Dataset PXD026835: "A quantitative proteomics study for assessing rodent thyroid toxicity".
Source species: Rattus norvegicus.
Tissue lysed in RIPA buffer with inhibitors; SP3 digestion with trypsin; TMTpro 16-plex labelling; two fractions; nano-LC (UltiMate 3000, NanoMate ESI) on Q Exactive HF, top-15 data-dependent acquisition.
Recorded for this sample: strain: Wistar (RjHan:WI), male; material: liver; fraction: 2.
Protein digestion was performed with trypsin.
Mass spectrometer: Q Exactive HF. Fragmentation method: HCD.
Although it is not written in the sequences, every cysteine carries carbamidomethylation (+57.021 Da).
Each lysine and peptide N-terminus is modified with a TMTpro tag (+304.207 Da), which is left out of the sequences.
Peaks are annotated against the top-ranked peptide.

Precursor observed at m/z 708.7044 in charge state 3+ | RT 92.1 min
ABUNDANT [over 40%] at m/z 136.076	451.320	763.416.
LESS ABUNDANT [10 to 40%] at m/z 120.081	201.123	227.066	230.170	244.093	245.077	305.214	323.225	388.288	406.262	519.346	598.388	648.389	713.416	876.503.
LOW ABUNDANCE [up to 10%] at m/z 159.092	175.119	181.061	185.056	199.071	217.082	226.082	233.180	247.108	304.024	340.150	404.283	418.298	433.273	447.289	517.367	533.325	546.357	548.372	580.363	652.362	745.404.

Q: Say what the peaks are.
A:
y1 +K: 451.320
y2 +F: 598.388
y3 +D: 713.416
b1 +T: 406.262
b2 +L: 519.346
b3 +E: 648.389
b4 +D: 763.416
b5 +L: 876.503
b4-H2O: 745.404
int ED-CO: 217.082
int ED-H2O: 227.066
int QD: 244.093
int ED: 245.077
immonium F: 120.081
immonium Y: 136.076
cleaved tag: 305.214

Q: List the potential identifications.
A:
  TLEDLQDEYDFK | 99%

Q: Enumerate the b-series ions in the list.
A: b1, b2, b3, b4 and b5.

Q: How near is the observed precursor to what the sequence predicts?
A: -0.3 ppm, based on a calculated m/z of 708.7046.

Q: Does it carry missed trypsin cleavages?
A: No missed sites.